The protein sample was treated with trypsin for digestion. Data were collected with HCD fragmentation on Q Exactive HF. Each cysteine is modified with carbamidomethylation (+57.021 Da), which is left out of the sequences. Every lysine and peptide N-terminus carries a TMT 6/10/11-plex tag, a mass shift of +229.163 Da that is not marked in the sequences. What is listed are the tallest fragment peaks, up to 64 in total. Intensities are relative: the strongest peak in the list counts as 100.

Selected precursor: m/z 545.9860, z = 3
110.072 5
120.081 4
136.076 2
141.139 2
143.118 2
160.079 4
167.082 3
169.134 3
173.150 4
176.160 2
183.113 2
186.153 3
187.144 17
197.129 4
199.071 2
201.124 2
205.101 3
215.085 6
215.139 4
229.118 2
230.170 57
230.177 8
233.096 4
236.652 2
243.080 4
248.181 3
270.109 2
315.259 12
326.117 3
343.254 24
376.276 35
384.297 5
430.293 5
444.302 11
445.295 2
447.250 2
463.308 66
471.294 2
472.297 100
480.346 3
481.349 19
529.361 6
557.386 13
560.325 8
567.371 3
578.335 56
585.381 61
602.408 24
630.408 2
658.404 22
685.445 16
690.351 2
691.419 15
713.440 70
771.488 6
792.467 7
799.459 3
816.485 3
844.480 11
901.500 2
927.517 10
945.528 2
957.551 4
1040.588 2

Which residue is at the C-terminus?
K (lysine).

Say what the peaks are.
187.144 → internal TL-CO
197.129 → internal TL-H2O
201.124 → internal LD-CO
205.101 → internal MT-CO
215.085 → internal MT-H2O
215.139 → internal TL
229.118 → internal LD
230.170 → tag ion
233.096 → internal MT
315.259 → a1
343.254 → b1
376.276 → y1
444.302 → a2
445.295 → y2-H2O
463.308 → y2
472.297 → b2
557.386 → a3
560.325 → y3-H2O
567.371 → b3-H2O
578.335 → y3
585.381 → b3
685.445 → a4
691.419 → y4
713.440 → b4
792.467 → y5
816.485 → a5
844.480 → b5
927.517 → b6-H2O
945.528 → b6

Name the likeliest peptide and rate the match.
IELQMTLDSK [confident]

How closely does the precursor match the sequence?
The m/z should be 545.9846 in theory, so the error is +2.6 ppm.

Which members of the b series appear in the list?
b1, b2, b3, b4, b5 and b6.

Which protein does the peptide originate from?
Rho-associated protein kinase 2 (ROCK2, O75116), residues 1103 to 1112.

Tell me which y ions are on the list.
y1, y2, y3, y4 and y5.